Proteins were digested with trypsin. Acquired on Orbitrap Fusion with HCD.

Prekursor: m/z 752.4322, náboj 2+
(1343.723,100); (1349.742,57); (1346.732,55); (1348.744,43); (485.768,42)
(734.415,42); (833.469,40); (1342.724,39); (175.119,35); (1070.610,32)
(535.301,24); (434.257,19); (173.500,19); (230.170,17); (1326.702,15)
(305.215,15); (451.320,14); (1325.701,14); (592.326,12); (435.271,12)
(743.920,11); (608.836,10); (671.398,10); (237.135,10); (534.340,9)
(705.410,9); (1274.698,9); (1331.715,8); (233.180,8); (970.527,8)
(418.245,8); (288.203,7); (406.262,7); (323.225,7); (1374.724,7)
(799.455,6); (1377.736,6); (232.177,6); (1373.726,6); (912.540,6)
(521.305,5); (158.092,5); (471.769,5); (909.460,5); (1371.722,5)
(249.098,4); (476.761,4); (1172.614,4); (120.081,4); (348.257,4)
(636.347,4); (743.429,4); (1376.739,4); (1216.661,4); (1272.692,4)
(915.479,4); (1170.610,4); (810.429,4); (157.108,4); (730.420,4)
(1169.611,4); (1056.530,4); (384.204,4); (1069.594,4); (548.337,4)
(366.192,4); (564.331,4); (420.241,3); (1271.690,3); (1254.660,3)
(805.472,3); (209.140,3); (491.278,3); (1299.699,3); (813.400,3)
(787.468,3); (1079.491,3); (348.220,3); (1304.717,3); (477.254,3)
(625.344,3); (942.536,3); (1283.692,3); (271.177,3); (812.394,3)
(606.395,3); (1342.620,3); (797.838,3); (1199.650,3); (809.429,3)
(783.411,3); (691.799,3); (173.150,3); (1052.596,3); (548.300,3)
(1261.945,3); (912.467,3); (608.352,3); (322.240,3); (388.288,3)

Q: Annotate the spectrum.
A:
120.081 imm. F
157.108 y1-H2O
158.092 y1-NH3
175.119 y1
271.177 y2-NH3
288.203 y2
305.215 whole tag
384.204 int. HVF
406.262 a1
418.245 y3-NH3
434.257 b1
435.271 y3
476.761 b6-H2O++
477.254 b6-NH3++
485.768 b6++
491.278 b2
534.340 y4
535.301 b7++
564.331 a3
592.326 b3
608.836 b8++
671.398 y5
705.410 b4
743.429 p-H2O++
743.920 p-NH3++
799.455 y6
805.472 a5
833.469 b5
912.540 y7
942.536 a6
970.527 b6
1052.596 y9-H2O
1069.594 b7
1070.610 y9
1216.661 b8

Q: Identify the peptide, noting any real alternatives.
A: [TMTpro]-EGTLQHVFLR
Probability correct: 0.99